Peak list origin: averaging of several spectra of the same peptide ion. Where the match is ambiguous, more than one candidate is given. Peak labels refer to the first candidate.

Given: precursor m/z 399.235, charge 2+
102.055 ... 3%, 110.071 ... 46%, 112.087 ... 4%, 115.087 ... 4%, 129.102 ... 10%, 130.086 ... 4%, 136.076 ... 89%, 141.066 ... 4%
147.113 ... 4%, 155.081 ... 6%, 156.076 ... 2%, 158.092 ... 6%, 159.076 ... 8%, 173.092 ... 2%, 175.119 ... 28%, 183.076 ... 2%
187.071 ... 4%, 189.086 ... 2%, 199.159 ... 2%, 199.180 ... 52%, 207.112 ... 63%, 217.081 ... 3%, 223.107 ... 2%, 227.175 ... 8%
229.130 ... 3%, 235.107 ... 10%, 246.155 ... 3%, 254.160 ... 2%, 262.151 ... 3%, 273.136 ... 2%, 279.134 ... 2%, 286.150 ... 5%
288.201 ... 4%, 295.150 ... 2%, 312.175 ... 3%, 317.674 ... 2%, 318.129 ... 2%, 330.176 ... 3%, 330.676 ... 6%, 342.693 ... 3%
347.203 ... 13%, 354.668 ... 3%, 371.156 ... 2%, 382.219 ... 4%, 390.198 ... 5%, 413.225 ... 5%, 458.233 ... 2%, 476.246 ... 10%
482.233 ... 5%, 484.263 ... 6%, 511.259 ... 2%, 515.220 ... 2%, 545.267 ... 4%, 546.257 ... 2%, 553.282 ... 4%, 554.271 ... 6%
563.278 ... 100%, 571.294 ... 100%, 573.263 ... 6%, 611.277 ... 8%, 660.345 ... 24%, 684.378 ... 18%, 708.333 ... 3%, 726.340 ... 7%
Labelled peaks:
m/z 175.119: y1 +R
m/z 312.175: y2 +H
m/z 413.225: y3 +T
m/z 484.263: y4 +A
m/z 571.294: y5 +S
m/z 286.150: y5^2
m/z 684.378: y6 +I
m/z 342.693: y6^2
m/z 227.175: b2 +II
m/z 158.092: y1-17
m/z 295.150: y2-17
m/z 553.282: y5-18
m/z 554.271: y5-17
m/z 199.180: a2
m/z 110.071: immonium H
m/z 112.087: immonium R-17
Best candidate: IISATHR
Confidence: near certain
PTMs: none
Formula: C34H60N12O10
Calculated monoisotopic mass: 796.4555 Da
Matched intensity: 39%
Backbone bonds with an ion: 6 of 6
Order not fixed by the main ion series: none

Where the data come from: Species of origin: Escherichia coli. Dissociation method: HCD.